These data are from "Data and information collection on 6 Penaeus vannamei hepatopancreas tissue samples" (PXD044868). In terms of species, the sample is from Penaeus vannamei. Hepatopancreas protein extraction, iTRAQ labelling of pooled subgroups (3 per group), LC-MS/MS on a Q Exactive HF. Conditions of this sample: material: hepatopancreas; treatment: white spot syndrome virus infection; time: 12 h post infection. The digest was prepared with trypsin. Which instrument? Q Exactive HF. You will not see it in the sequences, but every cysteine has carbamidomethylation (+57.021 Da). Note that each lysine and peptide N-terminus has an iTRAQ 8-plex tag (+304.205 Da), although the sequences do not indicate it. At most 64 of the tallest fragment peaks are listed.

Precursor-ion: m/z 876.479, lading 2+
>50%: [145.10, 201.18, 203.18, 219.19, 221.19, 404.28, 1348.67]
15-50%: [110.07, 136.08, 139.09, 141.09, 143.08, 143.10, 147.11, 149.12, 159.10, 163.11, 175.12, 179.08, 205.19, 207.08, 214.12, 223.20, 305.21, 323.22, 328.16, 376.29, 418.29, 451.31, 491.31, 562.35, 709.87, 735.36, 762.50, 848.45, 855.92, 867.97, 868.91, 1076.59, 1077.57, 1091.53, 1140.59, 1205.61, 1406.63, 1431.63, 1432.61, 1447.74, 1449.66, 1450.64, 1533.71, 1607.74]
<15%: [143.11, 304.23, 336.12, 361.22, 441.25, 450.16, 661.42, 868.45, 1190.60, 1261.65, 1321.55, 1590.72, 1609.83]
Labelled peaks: 175.12 [y1], 361.22 [y3], 735.36 [y7], 848.45 [y8], 1091.53 [y10], 1190.60 [y11], 1261.65 [y12], 1348.67 [y13], 404.28 [b1], 491.31 [b2], 562.35 [b3], 661.42 [b4], 376.29 [a1], 867.97 [precursor-NH3^2+]
Possible identities:
1) VSAVNEIGTSEVSR (confident, 99%)
Elemental formula: C66[13C]7H126N21[15N]O27
Calculated mass: 1750.9368 Da
Intensity explained: 21%
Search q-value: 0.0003
Protein: Titin (C7M84_006328, A0A423TF99)
Position in protein: 1834-1847
Species: Penaeus vannamei
Precursor neutral mass: 1750.943 Da
Order not shown by the fragments: N5-E6, G8-E11, V12-S13